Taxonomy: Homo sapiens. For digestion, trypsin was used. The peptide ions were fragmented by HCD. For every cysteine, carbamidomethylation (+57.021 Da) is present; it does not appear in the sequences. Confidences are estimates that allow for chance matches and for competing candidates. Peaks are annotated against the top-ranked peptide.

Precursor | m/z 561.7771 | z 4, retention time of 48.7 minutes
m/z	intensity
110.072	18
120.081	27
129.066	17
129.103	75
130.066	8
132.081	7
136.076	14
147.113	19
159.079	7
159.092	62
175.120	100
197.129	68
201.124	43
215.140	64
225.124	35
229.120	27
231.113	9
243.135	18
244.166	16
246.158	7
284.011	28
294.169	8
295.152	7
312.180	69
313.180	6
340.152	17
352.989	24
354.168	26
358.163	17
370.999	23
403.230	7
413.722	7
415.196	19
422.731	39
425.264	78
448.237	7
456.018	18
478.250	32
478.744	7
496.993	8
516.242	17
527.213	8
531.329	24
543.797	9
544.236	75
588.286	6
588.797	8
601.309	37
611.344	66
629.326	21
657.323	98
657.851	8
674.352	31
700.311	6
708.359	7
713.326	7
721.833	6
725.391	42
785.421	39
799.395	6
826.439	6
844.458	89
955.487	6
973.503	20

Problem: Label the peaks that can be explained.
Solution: y1 (175.120), y2 (312.180), y3 (425.264), y4 (611.344), y5 (725.391), y6 (826.439), y6^2+ (413.722), b3 (415.196), b4 (544.236), b5 (657.323), b6 (785.421), b9^2+ (588.286), y2-H2O (294.169), y2-NH3 (295.152), y5-NH3 (708.359), y11-NH3^2+ (721.833), b4-NH3 (527.213), b7-H2O^2+ (448.237), a4 (516.242), a5 (629.326), internal EL-CO (215.140), internal EL-H2O (225.124), internal EL (243.135), H immonium (110.072), F immonium (120.081), W immonium (159.092)

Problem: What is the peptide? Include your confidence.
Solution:
* REEELKQFDENTNWLHR 99%

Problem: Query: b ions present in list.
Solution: b3, b4, b5, b6 and b9.

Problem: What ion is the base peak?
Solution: The peak at m/z 175.120 is y1: the last residue (R), charge 1+.